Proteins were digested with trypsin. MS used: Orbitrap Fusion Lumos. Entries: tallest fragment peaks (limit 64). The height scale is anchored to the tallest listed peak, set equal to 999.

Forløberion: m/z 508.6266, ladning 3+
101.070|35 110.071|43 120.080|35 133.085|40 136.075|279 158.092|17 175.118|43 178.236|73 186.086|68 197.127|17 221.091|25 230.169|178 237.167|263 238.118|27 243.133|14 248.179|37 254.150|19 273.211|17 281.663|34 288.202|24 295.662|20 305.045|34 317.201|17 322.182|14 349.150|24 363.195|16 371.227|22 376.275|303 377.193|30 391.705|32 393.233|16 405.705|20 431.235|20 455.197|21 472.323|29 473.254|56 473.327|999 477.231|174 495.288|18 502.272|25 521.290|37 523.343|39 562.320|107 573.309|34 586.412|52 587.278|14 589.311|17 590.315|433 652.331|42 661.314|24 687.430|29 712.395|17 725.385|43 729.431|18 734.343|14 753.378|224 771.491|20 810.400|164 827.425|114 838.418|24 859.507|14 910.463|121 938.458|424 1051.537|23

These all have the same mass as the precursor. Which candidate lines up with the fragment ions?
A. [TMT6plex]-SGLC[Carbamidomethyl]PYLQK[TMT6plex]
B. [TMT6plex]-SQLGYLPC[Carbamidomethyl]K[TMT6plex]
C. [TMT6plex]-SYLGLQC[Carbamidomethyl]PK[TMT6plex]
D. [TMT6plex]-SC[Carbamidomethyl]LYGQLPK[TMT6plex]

[TMT6plex]-SC[Carbamidomethyl]LYGQLPK[TMT6plex], labeled D. Compare the matched b and y ions: 2 for A, 2 for B, 5 for C and 12 for D.

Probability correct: 0.99
Matched peaks: 101.070 -> immonium Q, 136.075 -> immonium Y, 158.092 -> int GQ-CO, 186.086 -> int GQ, 221.091 -> int YG, 230.169 -> cleaved tag, 237.167 -> y2²⁺, 317.201 -> b1, 349.150 -> int YGQ, 376.275 -> y1, 473.327 -> y2, 477.231 -> b2, 562.320 -> a3, 586.412 -> y3, 590.315 -> b3, 725.385 -> a4, 753.378 -> b4, 771.491 -> y5, 810.400 -> b5, 910.463 -> a6, 938.458 -> b6, 1051.537 -> b7